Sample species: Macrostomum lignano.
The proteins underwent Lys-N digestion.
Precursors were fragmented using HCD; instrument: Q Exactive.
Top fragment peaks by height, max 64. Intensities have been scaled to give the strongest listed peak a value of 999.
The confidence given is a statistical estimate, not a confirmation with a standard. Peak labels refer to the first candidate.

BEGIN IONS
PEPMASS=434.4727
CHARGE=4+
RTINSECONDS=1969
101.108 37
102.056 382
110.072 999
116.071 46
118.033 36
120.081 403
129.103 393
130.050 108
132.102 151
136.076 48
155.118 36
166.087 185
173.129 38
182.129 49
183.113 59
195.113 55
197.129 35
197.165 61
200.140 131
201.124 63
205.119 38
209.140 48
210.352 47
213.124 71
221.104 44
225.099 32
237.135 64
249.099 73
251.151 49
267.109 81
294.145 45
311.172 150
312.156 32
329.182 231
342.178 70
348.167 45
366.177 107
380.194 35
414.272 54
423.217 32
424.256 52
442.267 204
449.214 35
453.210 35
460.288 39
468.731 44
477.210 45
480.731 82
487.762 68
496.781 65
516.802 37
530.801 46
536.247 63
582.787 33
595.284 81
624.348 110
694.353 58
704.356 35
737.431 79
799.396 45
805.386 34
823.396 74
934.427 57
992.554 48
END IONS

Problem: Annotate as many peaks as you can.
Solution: 205.12 y2 +VS | 342.18 y3 +H | 799.40 y7 | 468.73 y8++ +H | 582.79 y10++ +DL | 200.14 b2 +KA | 329.18 b3 +E | 442.27 b4 +L | 453.21 y4-H2O | 694.35 y6-H2O | 182.13 b2-H2O | 183.11 b2-NH3 | 311.17 b3-H2O | 312.16 b3-NH3 | 424.26 b4-H2O | 213.12 b4-NH3++ | 101.11 a1 | 414.27 a4 | 366.18 int(DLH) | 380.19 int(LEH) | 102.06 Imm-E | 110.07 Imm-H

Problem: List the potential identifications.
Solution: KAELEDLHSQLEHVS
How sure: 0.99

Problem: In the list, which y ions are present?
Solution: y2, y3, y7, y8 and y10.

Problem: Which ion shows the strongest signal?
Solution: m/z 110.072, ion Imm-H, the immonium ion of histidine.